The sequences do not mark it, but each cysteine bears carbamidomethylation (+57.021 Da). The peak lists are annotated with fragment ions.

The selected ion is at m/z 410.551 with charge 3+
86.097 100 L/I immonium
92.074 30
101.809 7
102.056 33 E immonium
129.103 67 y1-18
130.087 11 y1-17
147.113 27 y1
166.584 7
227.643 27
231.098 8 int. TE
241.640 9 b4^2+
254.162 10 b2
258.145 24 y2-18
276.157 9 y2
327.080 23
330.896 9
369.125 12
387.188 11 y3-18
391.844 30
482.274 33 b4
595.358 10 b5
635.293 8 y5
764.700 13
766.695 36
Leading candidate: PRVELTEEEK
Posterior probability: 0.99
Formula: C52H88N14O20 | Calculated mass: 1228.6299 Da | Bonds covered: 5 of 9 | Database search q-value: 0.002 | From protein: 60S ribosomal protein L14, putative (PF3D7_1431700, Q8ILE8) | Residues: 2-11 | Taxon: Plasmodium falciparum | Order not fixed by the main ion series: P1-R2, V3-E4, T6-E8

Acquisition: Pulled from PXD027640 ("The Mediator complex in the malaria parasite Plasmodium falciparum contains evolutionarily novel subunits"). Species: Plasmodium falciparum 3D7. Sample conditions: strain: 3D7; genotype: PfMed31 HA-tagged; treatment: bait: PfMed31-HA. Proteins were subjected to digestion with trypsin. Instrument for these spectra: Q Exactive.